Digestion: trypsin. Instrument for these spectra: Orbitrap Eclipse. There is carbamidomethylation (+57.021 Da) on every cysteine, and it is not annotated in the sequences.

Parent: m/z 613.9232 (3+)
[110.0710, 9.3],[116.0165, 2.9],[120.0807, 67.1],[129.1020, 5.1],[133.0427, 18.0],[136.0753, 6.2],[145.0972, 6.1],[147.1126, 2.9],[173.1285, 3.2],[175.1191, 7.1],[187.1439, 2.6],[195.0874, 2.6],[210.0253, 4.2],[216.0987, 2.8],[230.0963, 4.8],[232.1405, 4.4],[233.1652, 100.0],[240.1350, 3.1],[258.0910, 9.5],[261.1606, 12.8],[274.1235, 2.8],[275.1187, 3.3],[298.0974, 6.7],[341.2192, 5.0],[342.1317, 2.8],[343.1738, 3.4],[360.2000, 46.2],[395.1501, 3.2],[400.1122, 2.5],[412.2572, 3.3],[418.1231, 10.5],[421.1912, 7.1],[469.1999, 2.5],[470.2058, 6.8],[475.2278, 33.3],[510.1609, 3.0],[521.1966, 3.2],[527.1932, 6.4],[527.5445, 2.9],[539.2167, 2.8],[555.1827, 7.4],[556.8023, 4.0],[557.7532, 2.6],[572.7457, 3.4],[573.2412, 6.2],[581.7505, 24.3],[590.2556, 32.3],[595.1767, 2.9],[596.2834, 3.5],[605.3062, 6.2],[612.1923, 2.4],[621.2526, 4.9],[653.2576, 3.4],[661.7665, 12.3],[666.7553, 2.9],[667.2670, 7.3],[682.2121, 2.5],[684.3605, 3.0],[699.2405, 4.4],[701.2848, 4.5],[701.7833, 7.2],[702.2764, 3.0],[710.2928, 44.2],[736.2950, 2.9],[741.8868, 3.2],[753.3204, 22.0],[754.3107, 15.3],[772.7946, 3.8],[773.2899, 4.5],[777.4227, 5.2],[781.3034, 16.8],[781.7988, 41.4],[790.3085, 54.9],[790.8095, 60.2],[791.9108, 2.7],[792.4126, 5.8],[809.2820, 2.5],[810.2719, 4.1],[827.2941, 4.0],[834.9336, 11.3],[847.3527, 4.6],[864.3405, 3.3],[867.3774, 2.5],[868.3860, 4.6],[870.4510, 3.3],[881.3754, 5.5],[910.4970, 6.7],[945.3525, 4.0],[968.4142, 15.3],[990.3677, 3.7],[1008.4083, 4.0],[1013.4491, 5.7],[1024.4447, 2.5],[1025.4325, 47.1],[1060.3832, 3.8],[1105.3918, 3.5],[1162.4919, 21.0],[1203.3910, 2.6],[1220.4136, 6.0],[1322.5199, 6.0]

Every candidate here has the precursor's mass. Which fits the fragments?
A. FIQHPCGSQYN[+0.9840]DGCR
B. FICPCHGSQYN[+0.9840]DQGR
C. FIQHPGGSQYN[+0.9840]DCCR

Best fit: B

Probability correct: 99%
Marked peaks: imm(H) = 110.07; imm(F) = 120.08; imm(C(cam)) = 133.04; imm(Y) = 136.08; y1+ = 175.12; internal-HG = 195.09; internal-SQ = 216.10; internal-CP-CO = 230.10; y2+ = 232.14; a2+ = 233.17; internal-CP = 258.09; b2+ = 261.16; internal-IC = 274.12; internal-CH = 298.10; y3-NH3+ = 343.17; y3+ = 360.20; internal-PCH = 395.15; internal-CPC = 418.12; b3+ = 421.19; y4+ = 475.23; internal-CPCH = 555.18; y10-H2O++ = 572.75; y10-NH3++ = 573.24; y10++ = 581.75; y5+ = 590.26; y11-NH3++ = 653.26; y11++ = 661.77; internal-PCHGSQ = 667.27; y12-H2O++ = 701.28; y12-NH3++ = 701.78; y12++ = 710.29; y6-NH3+ = 736.30; y6+ = 753.32; y13-H2O++ = 781.30; y13-NH3++ = 781.80; y13++ = 790.31; y13++ M+1 = 790.81; y7+ = 881.38; y8+ = 968.41; y9-NH3+ = 1008.41; y9+ = 1025.43; y10+ = 1162.49; y11+ = 1322.52